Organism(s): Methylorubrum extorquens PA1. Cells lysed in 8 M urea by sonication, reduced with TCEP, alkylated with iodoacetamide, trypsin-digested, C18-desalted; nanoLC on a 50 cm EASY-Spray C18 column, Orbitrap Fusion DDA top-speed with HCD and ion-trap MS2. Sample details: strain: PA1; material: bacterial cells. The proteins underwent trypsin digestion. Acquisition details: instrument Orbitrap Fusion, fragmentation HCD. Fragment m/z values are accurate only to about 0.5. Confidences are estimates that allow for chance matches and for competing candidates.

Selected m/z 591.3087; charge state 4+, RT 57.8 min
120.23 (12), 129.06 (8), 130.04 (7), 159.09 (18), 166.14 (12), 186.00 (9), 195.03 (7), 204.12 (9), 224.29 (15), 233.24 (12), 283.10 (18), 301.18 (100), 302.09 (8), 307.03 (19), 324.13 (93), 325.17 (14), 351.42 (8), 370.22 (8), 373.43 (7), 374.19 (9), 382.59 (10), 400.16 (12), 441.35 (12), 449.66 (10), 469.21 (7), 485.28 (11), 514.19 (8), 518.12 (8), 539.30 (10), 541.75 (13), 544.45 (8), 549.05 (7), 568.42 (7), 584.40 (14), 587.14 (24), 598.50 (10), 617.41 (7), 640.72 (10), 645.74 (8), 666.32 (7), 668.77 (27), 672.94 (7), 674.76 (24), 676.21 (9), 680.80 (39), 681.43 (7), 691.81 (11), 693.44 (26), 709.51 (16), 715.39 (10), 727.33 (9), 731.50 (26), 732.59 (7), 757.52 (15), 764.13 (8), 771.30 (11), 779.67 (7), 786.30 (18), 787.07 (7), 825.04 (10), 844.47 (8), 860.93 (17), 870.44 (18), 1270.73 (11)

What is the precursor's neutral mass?
Multiplying (m/z − 1.00728) by 4 gives a neutral mass of 2361.206 Da.

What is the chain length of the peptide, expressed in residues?
22 residues in total.

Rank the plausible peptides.
WHPGTNVGMGKDHTLFALVPGK - 0.99

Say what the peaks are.
120.23 = immonium F; 129.06 = y1-H2O; 159.09 = immonium W; 204.12 = y2; 283.10 = y3-H2O; 301.18 = y3; 324.13 = b2; 400.16 = y4 or y11 3+; 541.75 = y10 2+; 584.40 = y6; 587.14 = precursor-H2O 4+; 640.72 = b12 2+; 676.21 = b6-NH3; 680.80 = y20 3+; 691.81 = y13 2+; 693.44 = b6; 709.51 = b13 2+; 731.50 = y7; 732.59 = y7 isotope; 757.52 = y14 2+; 786.30 = y15 2+; 844.47 = y8

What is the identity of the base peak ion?
The m/z 301.18 peak is y3, meaning the last 3 residues (PGK), charge 1+.

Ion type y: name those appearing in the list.
y2, y3, y6, y7, y8, y10, y13, y14, y15 and y20.